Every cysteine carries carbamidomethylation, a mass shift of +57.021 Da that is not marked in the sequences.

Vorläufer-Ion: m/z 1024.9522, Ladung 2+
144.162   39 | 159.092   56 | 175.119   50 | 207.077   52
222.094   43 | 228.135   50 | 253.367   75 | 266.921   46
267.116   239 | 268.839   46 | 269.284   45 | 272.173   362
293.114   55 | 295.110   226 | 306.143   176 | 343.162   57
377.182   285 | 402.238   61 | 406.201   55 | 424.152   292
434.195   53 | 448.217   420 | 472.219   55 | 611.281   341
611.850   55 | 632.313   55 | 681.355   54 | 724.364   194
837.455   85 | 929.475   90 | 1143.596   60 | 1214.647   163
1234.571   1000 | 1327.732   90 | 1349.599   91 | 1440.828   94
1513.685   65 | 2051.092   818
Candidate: MYELYDPCTIMFFYR
ID confidence: 90%
Modifications: only the fixed ones; Elemental formula: C96H133N19O25S3; Monoisotopic mass: 2047.8882 Da; Matched intensity: 33%; Protein: Thioredoxin-like protein (NEMVEDRAFT_v1g185596, A7S4M2); Residues: 72-86; Protein's organism: Nematostella vectensis; Residues the ladder does not order: M1-Y2, L4-Y5, P7-M11, F12-Y14
Ions assigned: 175.119 = y1, 632.313 = y4, 1234.571 = y9, 1349.599 = y10, 295.110 = b2, 424.152 = b3, 267.116 = a2, 472.219 = internal PCTI

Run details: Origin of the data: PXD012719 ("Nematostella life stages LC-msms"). This sample is of Nematostella vectensis origin. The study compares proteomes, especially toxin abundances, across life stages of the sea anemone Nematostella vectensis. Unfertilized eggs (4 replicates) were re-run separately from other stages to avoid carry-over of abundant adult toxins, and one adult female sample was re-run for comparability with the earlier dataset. The peptides result from digestion with trypsin. The instrument used was Q Exactive. Processing: isotope clusters collapsed and converted to charge 1; other peaks left as measured.